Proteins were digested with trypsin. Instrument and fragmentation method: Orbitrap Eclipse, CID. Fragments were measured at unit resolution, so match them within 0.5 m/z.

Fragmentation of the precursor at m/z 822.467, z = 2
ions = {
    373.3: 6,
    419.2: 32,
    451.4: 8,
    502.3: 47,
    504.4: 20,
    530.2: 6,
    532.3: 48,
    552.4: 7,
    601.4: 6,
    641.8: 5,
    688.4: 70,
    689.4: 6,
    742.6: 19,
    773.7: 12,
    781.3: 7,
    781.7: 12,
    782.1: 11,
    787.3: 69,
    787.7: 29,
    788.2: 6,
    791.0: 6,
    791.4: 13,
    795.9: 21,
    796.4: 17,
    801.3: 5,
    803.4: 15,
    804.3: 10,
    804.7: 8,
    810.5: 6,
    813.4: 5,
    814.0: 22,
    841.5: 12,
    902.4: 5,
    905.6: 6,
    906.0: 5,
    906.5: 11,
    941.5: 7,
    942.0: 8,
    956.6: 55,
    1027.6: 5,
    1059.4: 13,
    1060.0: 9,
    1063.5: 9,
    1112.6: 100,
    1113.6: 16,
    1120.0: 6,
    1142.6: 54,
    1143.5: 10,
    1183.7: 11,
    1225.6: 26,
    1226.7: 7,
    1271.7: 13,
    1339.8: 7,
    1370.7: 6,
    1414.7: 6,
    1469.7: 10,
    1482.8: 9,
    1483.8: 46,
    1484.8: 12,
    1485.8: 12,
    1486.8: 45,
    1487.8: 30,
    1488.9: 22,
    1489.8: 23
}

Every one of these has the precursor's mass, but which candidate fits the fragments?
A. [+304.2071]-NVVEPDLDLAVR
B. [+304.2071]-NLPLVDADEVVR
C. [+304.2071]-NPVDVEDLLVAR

B
b and y ions matched: 6 for A, 18 for B and 3 for C.

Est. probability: 0.99
Peaks accounted for: 373.3 y(3), 419.2 b(1), 502.3 y(4), 504.4 a(2), 532.3 b(2), 601.4 a(3), 688.4 y(6), 689.4 y(6) M+1, 742.6 b(4), 803.4 y(7), 804.3 y(7) M+1, 841.5 b(5), 902.4 y(8), 956.6 b(6), 1027.6 b(7), 1112.6 y(10), 1113.6 y(10) M+1, 1142.6 b(8), 1143.5 b(8) M+1, 1225.6 y(11), 1226.7 y(11) M+1, 1271.7 b(9), 1370.7 b(10), 1469.7 b(11)